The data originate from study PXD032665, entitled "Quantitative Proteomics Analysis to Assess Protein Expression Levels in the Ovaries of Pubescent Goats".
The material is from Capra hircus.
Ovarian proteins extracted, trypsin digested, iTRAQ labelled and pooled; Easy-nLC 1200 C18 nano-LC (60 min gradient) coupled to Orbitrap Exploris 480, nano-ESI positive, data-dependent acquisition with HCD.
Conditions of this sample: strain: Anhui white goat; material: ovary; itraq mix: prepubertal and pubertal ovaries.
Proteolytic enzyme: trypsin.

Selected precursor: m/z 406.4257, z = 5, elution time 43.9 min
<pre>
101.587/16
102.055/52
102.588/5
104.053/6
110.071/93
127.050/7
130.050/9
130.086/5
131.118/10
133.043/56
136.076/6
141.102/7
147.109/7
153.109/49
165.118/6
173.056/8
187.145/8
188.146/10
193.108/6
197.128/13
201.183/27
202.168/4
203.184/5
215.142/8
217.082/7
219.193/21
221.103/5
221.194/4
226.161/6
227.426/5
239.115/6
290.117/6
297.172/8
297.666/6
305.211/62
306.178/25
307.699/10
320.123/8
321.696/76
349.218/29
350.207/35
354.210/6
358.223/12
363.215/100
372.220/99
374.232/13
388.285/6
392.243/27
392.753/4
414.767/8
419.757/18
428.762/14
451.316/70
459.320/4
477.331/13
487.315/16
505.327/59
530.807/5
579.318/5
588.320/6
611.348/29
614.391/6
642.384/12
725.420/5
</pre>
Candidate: (itraq8)-SLHTLFGDELC(cam)K(itraq8) 99%
PTMs: an iTRAQ 8-plex tag on the N-terminus, carbamidomethylation on C11 and an iTRAQ 8-plex tag on K12
Molecular formula: C76[13C]14H146N22[15N]2O26S
Precursor error: -2.5 ppm
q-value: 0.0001
Observed mass: 2027.092 Da
Order taken from the database: F6-G7, E9-L10
Peaks accounted for:
<pre>
101.587/16 n/a
102.055/52 immonium E
102.588/5 n/a
104.053/6 n/a
110.071/93 immonium H
127.050/7 n/a
130.050/9 n/a
130.086/5 n/a
131.118/10 n/a
133.043/56 immonium C(cam)
136.076/6 n/a
141.102/7 n/a
147.109/7 n/a
153.109/49 n/a
165.118/6 n/a
173.056/8 internal GD
187.145/8 n/a
188.146/10 n/a
193.108/6 n/a
197.128/13 n/a
201.183/27 n/a
202.168/4 n/a
203.184/5 n/a
215.142/8 n/a
217.082/7 n/a
219.193/21 n/a
221.103/5 internal HT-H2O
221.194/4 n/a
226.161/6 y1^2
227.426/5 n/a
239.115/6 internal HT
290.117/6 n/a
297.172/8 n/a
297.666/6 y2-NH3^2
305.211/62 whole tag
306.178/25 y2^2
307.699/10 n/a
320.123/8 internal FGD
321.696/76 b3^2
349.218/29 n/a
350.207/35 n/a
354.210/6 n/a
358.223/12 n/a
363.215/100 b4-H2O^2
372.220/99 b4^2
374.232/13 n/a
388.285/6 n/a
392.243/27 b1
392.753/4 n/a
414.767/8 n/a
419.757/18 b5-H2O^2
428.762/14 b5^2
451.316/70 y1
459.320/4 n/a
477.331/13 a2
487.315/16 b2-H2O
505.327/59 b2
530.807/5 b7^2
579.318/5 b8-H2O^2
588.320/6 b8^2
611.348/29 y2
614.391/6 a3
642.384/12 b3
725.420/5 b4-H2O
</pre>